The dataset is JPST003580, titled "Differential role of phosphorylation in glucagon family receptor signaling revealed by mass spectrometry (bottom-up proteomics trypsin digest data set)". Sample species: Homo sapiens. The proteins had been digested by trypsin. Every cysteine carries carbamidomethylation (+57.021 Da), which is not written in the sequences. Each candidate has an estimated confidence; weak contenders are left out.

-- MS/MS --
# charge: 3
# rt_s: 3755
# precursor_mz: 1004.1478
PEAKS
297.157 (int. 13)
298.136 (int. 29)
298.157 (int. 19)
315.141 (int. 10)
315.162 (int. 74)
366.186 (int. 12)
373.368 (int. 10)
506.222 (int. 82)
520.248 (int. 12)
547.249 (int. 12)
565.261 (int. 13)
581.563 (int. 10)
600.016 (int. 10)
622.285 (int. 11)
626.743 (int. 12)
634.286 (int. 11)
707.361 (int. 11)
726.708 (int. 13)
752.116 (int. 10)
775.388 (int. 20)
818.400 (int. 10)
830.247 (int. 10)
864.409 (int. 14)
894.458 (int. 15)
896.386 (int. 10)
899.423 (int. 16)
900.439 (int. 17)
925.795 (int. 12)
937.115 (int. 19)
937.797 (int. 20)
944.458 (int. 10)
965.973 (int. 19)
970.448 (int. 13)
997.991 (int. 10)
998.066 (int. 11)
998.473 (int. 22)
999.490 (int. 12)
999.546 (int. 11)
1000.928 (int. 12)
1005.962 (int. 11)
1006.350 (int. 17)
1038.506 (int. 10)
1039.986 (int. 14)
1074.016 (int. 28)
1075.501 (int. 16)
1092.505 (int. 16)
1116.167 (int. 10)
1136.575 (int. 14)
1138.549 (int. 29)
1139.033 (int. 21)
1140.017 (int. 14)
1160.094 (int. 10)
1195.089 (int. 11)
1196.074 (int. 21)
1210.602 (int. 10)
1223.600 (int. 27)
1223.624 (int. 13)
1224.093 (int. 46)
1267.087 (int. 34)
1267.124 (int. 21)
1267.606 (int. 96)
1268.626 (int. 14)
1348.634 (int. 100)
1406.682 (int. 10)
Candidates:
* NSIYSGLEAFGDVKLEDTYFDRDVEK (confidence 90%)
Mods: none | Formula: C134H200N32O47 | Theoretical neutral mass: 3009.4244 Da | Error: -0.9 ppm | Matched intensity: 36% | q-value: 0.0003 | Source protein: Hydroxymethylglutaryl-CoA synthase, cytoplasmic (HMGCS1, Q01581) | Protein positions: 292-317 | Order not fixed by the main ion series: N1-I3, F10-K26
Fragment assignments:
1348.634 y23^2
315.162 b3
1224.093 y21^2 M+1
1138.549 y19^2
298.136 b3-NH3
1074.016 y18^2
1223.600 y21^2
998.473 precursor-NH3^3
1267.124 y22^2
864.409 b8
297.157 b3-H2O
565.261 b5
547.249 b5-H2O
622.285 b6
1195.089 y20^2
1038.506 y17^2